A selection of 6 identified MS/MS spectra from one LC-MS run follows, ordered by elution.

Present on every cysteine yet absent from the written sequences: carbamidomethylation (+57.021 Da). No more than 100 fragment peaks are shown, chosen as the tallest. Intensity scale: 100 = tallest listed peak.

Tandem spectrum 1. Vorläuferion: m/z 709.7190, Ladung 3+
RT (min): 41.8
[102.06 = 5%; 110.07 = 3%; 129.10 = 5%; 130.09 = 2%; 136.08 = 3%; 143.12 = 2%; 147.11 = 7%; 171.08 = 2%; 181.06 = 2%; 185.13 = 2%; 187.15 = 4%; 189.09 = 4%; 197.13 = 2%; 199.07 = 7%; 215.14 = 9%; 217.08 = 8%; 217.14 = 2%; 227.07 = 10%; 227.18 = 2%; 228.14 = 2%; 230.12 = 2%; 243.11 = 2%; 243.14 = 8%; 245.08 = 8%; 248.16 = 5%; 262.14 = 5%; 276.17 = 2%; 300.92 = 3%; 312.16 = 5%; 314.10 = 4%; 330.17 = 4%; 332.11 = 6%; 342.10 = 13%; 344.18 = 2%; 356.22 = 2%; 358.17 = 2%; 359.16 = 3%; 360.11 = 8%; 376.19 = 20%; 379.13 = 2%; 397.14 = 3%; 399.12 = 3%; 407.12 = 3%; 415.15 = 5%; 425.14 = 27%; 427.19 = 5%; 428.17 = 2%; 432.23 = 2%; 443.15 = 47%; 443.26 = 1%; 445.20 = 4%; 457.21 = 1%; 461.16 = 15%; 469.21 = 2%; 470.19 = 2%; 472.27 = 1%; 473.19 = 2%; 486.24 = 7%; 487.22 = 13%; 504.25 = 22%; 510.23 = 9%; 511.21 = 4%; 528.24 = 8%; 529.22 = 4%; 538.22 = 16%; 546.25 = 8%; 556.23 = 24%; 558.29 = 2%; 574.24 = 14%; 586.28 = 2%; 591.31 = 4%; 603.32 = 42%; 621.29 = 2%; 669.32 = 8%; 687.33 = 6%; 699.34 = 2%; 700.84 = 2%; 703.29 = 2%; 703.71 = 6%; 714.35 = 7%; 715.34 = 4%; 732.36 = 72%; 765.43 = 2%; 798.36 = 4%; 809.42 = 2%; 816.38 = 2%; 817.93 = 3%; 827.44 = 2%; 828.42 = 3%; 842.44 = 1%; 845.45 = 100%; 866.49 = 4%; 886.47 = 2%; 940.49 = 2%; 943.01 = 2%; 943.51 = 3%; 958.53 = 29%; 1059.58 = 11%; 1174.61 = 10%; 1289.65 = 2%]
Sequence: EIIHSQEYLAPVRVDETK
P(correct): 90%
Elemental formula: C94H151N25O31; Source protein: DsbA family oxidoreductase (RAK27_03725, A0AAW9JT37); Organism: Carnobacterium maltaromaticum; Measured neutral mass: 2126.135 Da
What each peak is:
m/z 102.06: a1
m/z 110.07: imm(H)
m/z 129.10: y1-H2O
m/z 130.09: y1-NH3
m/z 136.08: imm(Y)
m/z 147.11: y1
m/z 215.14: a2
m/z 243.14: b2
m/z 248.16: y2
m/z 356.22: b3
m/z 472.27: y8²⁺
m/z 591.31: y5
m/z 703.71: precursor-H2O³⁺
m/z 809.42: y14-NH3²⁺
m/z 817.93: y14²⁺
m/z 886.47: y15²⁺
m/z 940.49: b16²⁺
m/z 943.01: y16²⁺
m/z 943.51: y16²⁺+i

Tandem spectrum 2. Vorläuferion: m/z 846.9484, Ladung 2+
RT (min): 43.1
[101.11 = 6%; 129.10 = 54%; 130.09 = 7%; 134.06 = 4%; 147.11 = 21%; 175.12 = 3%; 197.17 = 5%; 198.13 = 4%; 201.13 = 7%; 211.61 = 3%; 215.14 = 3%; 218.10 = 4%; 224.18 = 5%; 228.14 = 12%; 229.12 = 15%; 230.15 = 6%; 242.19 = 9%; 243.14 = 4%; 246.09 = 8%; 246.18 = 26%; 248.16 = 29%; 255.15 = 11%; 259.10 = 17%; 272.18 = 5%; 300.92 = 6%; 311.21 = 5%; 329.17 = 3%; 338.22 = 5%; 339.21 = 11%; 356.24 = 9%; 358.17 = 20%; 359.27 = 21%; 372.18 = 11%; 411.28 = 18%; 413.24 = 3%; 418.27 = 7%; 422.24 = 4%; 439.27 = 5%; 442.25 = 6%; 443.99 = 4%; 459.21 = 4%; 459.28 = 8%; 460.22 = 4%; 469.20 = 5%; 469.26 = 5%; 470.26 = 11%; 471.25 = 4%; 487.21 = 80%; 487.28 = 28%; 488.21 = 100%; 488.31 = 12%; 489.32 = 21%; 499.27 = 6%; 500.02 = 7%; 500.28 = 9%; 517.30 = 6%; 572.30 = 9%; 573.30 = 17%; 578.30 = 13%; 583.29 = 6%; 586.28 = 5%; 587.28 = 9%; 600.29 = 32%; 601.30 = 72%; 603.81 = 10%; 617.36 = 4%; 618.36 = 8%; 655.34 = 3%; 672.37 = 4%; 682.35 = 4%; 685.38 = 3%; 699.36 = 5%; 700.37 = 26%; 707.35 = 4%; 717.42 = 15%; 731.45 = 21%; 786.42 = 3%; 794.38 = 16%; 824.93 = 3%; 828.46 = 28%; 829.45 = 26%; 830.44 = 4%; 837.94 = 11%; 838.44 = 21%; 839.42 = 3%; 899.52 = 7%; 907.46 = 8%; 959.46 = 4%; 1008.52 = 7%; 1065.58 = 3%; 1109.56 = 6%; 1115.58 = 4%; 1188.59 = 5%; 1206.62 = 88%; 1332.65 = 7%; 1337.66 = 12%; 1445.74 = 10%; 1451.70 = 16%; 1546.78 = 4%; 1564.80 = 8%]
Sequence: KLNMPTTLSECGITK
P(correct): 99%
Elemental formula: C71H125N19O24S2; Source protein: 1-propanol dehydrogenase PduQ (RAK27_04030, A0AAW9JT90); Organism: Carnobacterium maltaromaticum; Measured neutral mass: 1691.882 Da
What each peak is:
m/z 101.11: a1
m/z 129.10: y1-H2O
m/z 130.09: y1-NH3
m/z 147.11: y1
m/z 224.18: b2-H2O
m/z 230.15: y2-H2O
m/z 242.19: b2
m/z 248.16: y2
m/z 338.22: b3-H2O
m/z 339.21: b3-NH3
m/z 356.24: b3
m/z 413.24: int(PTTL)
m/z 418.27: y4
m/z 459.28: a4
m/z 469.26: b4-H2O
m/z 470.26: b4-NH3
m/z 487.28: b4
m/z 500.28: int(PTTLS)
m/z 578.30: y5
m/z 603.81: y11²⁺
m/z 685.38: b6
m/z 707.35: y6
m/z 786.42: b7
m/z 794.38: y7
m/z 837.94: precursor-H2O²⁺
m/z 838.44: precursor-NH3²⁺
m/z 899.52: b8
m/z 907.46: y8
m/z 1008.52: y9
m/z 1109.56: y10
m/z 1115.58: b10
m/z 1188.59: y11-H2O
m/z 1206.62: y11
m/z 1332.65: b12
m/z 1337.66: y12
m/z 1445.74: b13
m/z 1451.70: y13
m/z 1546.78: b14
m/z 1564.80: y14

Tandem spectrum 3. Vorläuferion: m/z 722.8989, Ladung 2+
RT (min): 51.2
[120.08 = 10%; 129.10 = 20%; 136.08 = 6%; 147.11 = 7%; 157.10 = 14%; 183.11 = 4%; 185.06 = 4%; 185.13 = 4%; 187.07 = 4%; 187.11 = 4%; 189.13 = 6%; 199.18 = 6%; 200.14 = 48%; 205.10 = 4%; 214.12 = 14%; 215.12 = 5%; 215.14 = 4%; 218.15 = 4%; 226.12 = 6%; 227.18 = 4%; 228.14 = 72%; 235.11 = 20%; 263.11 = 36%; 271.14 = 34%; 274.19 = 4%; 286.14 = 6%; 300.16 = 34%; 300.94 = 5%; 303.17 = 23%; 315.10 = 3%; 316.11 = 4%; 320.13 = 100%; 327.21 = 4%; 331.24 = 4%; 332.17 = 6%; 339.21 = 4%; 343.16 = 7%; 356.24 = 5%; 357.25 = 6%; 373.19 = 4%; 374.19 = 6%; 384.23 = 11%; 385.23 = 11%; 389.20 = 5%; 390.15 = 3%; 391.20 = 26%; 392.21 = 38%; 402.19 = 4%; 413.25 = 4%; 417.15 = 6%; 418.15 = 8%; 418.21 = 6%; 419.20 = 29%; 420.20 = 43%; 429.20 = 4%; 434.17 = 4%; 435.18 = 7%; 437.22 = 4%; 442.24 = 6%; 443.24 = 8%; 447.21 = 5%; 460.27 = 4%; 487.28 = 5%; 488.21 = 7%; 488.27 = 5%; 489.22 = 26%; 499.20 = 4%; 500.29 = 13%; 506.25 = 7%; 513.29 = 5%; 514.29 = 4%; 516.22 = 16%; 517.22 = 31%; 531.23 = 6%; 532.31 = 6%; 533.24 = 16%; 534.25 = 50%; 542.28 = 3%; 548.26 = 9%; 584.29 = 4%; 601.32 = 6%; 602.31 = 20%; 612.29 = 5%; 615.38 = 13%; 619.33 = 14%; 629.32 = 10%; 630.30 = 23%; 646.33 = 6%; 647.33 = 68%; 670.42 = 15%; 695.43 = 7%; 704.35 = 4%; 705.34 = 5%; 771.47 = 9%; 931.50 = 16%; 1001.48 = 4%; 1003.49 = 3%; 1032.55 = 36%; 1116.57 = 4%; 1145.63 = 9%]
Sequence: ADIITCTPEILAK
P(correct): 90%
Elemental formula: C63H109N15O21S; Source protein: Transaldolase (RAK27_03140, A0AAW9JPX3); Organism: Carnobacterium maltaromaticum; Measured neutral mass: 1443.783 Da
What each peak is:
m/z 129.10: y1-H2O
m/z 147.11: y1
m/z 187.07: b2
m/z 200.14: y2-H2O
m/z 218.15: y2
m/z 300.16: b3
m/z 327.21: y6-NH3²⁺
m/z 331.24: y3
m/z 413.25: b4
m/z 514.29: b5
m/z 670.42: y6
m/z 771.47: y7
m/z 931.50: y8
m/z 1001.48: b9
m/z 1032.55: y9
m/z 1145.63: y10

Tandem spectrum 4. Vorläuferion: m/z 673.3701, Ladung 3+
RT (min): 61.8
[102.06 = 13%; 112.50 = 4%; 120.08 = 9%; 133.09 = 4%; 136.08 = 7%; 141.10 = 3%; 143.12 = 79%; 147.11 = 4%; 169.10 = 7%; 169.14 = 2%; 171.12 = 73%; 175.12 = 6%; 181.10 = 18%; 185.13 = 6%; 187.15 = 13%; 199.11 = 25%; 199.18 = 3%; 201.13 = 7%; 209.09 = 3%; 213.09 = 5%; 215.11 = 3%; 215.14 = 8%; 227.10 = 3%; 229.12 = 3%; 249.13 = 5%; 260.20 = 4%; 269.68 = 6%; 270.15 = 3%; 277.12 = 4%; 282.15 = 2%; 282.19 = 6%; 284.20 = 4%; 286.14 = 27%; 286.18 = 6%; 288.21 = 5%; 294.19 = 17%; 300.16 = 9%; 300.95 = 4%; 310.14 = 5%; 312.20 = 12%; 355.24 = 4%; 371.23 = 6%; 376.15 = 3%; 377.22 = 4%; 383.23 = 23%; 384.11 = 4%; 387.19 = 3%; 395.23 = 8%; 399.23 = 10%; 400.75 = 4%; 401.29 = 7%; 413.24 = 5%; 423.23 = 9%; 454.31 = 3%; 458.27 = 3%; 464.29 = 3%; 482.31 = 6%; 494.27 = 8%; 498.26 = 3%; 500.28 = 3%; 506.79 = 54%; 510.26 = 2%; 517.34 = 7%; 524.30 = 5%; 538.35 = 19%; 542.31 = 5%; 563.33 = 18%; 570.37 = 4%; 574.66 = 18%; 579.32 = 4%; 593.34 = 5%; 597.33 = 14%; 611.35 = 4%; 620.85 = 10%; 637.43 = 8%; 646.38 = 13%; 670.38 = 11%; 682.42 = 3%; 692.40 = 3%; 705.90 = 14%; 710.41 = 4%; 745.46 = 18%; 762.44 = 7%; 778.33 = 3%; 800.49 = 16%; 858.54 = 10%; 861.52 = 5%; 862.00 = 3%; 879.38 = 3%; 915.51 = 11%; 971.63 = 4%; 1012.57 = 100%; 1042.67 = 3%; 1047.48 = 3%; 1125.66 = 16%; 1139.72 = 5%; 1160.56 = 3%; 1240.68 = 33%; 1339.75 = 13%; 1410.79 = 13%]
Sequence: FEDGTEVTPALLVESGIIK
P(correct): 90%
Elemental formula: C91H148N20O31; Source protein: Large ribosomal subunit protein uL15 (rplO, A0AAW9K873); Organism: Carnobacterium maltaromaticum; Measured neutral mass: 2017.088 Da
What each peak is:
m/z 102.06: imm(E)
m/z 120.08: imm(F)
m/z 147.11: y1
m/z 187.15: y3²⁺
m/z 249.13: a2
m/z 260.20: y2
m/z 277.12: b2
m/z 517.34: y5
m/z 570.37: y11²⁺
m/z 646.38: y6
m/z 745.46: y7
m/z 778.33: b7
m/z 858.54: y8
m/z 879.38: b8
m/z 971.63: y9
m/z 1042.67: y10
m/z 1047.48: b10
m/z 1139.72: y11
m/z 1160.56: b11

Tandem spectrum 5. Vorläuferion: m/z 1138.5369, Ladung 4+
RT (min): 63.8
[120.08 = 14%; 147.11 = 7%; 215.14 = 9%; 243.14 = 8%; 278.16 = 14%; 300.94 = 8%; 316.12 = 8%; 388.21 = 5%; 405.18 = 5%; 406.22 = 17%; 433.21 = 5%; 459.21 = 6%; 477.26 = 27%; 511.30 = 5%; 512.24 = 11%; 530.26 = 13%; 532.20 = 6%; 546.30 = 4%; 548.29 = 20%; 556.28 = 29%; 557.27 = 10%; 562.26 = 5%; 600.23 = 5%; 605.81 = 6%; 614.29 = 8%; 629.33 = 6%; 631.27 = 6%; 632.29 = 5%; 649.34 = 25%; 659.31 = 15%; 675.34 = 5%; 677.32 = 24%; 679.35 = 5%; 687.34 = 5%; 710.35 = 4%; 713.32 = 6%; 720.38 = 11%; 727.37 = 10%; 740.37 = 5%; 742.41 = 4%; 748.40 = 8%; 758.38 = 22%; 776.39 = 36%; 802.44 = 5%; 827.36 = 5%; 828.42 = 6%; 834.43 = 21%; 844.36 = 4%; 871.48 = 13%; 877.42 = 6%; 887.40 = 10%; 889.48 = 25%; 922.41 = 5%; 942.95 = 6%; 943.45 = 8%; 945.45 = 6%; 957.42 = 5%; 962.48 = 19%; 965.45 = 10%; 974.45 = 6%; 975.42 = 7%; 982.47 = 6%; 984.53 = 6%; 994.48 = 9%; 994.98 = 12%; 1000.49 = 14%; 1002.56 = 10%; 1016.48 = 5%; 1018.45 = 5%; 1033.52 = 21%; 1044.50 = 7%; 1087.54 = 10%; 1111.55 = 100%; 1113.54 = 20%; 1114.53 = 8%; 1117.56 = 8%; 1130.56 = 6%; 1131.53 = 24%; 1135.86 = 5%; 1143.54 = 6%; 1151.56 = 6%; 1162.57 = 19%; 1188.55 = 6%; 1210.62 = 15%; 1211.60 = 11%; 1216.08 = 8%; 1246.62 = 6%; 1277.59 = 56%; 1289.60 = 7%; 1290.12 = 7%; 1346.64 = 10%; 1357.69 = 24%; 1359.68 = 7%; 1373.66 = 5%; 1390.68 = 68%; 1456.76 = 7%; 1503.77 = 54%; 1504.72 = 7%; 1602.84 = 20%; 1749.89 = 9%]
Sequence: IEEGQGLCLM(ox)GPSEDNLNFEQSVSEDEAVFVPADMWHNIK
P(correct): 85%
Elemental formula: C196H296N50O69S3; Source protein: Cupin type-2 domain-containing protein (BN424_mp0067, A0A1Z5AYQ9); Organism: Carnobacterium maltaromaticum; Measured neutral mass: 4550.118 Da
What each peak is:
m/z 120.08: imm(F)
m/z 147.11: y1
m/z 215.14: a2
m/z 243.14: b2
m/z 316.12: int(EEG)
m/z 405.18: int(FEQ)
m/z 511.30: y4
m/z 556.28: y9²⁺
m/z 557.27: b5
m/z 605.81: y10²⁺
m/z 614.29: b6
m/z 679.35: y11²⁺
m/z 727.37: b7
m/z 887.40: b8
m/z 943.45: y7
m/z 982.47: b9-H2O
m/z 994.48: y17²⁺
m/z 994.98: y17²⁺+i
m/z 1000.49: b9
m/z 1087.54: y19²⁺
m/z 1111.55: y9
m/z 1151.56: y20²⁺
m/z 1210.62: y10
m/z 1216.08: y21²⁺
m/z 1346.64: y23²⁺
m/z 1357.69: y11
m/z 1456.76: y12

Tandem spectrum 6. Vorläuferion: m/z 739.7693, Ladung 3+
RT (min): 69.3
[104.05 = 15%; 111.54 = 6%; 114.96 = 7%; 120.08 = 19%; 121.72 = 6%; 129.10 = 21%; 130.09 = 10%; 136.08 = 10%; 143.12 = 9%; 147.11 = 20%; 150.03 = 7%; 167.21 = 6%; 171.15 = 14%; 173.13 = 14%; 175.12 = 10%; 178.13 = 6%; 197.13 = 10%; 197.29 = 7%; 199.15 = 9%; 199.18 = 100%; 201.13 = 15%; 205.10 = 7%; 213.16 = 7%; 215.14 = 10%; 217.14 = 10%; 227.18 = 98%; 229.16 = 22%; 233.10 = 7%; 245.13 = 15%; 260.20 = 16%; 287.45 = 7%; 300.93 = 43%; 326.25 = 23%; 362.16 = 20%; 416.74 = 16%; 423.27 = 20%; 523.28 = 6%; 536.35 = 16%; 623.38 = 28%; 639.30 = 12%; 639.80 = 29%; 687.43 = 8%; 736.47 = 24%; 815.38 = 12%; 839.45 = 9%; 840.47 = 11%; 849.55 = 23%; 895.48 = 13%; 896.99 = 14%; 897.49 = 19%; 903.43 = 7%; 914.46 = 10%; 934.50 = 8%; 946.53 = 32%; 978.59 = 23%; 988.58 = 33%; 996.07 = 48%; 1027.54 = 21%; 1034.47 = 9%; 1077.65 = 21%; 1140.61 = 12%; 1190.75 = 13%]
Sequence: ILVVDDDKEIVELLSIYIK
P(correct): 99%
Elemental formula: C103H173N21O32; Measured neutral mass: 2216.286 Da
What each peak is:
m/z 129.10: y1-H2O
m/z 130.09: y1-NH3
m/z 136.08: imm(Y)
m/z 147.11: y1
m/z 173.13: int(LS-CO)
m/z 199.18: a2
m/z 201.13: int(LS)
m/z 213.16: int(LV)
m/z 227.18: b2
m/z 260.20: y2
m/z 326.25: b3
m/z 423.27: y3
m/z 536.35: y4
m/z 623.38: y5
m/z 736.47: y6
m/z 839.45: y14²⁺
m/z 849.55: y7
m/z 896.99: y15²⁺
m/z 897.49: y15²⁺+i
m/z 946.53: y16²⁺
m/z 978.59: y8
m/z 996.07: y17²⁺
m/z 1027.54: b9
m/z 1077.65: y9
m/z 1140.61: b10
m/z 1190.75: y10

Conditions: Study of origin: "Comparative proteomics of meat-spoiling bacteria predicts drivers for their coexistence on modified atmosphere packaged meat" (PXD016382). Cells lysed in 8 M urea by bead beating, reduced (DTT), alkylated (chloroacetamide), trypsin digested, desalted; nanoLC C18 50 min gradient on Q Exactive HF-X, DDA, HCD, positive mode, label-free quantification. Sample conditions: material: bacterial cells; medium: meat simulation medium; time: exponential growth phase. Protein digestion was performed with trypsin. The fragmentation method was HCD, and the measurements were made on Q Exactive HF-X.